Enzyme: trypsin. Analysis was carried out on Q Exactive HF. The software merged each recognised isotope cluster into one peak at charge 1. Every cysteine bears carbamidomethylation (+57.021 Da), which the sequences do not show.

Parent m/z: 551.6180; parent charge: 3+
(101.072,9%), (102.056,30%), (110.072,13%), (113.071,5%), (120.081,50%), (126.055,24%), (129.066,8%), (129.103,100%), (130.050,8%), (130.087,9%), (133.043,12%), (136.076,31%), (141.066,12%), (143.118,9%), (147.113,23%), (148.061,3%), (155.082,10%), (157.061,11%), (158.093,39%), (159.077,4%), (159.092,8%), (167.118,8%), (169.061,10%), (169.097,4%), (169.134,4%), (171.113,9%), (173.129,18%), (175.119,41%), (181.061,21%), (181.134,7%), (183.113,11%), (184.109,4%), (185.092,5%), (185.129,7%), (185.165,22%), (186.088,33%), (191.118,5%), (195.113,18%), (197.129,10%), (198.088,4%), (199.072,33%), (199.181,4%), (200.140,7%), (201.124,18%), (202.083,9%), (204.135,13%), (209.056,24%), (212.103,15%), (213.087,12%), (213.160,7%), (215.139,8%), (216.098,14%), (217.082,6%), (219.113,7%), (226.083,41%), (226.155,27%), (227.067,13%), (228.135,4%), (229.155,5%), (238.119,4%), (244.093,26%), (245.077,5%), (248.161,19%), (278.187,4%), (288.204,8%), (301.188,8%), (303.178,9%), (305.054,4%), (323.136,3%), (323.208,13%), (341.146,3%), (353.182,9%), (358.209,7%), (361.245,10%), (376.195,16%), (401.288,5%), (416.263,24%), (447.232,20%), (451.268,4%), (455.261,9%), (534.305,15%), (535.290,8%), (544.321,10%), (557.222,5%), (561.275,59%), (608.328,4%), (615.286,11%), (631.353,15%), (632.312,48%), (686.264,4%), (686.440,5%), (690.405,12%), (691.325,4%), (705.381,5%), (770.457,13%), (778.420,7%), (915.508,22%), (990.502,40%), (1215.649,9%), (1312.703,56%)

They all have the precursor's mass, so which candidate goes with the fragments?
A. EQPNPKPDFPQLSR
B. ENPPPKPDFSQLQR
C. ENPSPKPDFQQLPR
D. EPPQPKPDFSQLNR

ENPPPKPDFSQLQR, candidate B. b and y ions matched to peaks: 1 for A, 14 for B, 5 for C and 1 for D.

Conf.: secure
Fragment matches: [(101.072, "immonium Q"), (102.056, "a1"), (120.081, "immonium F"), (158.093, "y1-17"), (175.119, "y1"), (216.098, "a2"), (226.083, "b2-18"), (227.067, "b2-17"), (244.093, "b2"), (303.178, "y2"), (323.136, "b3-18"), (323.208, "int(PPK)"), (341.146, "b3"), (416.263, "y3"), (447.232, "y7^2"), (535.290, "int(PPKPD)"), (544.321, "y4"), (608.328, "y10^2"), (631.353, "y5"), (705.381, "y12^2"), (778.420, "y6"), (990.502, "y8"), (1215.649, "y10"), (1312.703, "y11")]